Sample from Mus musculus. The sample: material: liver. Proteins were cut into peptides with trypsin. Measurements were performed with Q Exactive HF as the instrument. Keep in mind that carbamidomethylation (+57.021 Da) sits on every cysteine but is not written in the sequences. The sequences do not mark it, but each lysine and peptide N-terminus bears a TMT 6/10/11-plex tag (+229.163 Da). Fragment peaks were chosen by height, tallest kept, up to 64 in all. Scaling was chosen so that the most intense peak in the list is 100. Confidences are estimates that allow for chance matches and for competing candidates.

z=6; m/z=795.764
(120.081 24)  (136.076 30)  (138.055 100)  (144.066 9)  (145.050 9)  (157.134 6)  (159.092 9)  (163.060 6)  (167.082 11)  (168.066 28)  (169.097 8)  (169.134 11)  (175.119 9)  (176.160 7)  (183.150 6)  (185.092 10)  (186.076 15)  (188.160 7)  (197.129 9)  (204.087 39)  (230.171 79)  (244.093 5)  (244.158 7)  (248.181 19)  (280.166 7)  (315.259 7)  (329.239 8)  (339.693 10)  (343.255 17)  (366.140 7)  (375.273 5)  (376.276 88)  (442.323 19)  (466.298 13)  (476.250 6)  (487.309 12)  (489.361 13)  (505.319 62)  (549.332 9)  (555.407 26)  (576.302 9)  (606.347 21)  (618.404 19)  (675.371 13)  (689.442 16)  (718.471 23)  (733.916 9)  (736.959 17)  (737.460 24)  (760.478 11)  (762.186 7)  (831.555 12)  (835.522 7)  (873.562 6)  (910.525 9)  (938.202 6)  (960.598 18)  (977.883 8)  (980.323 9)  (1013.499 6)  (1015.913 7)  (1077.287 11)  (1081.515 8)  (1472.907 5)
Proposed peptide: unassigned
Neutral mass: 4768.540 Da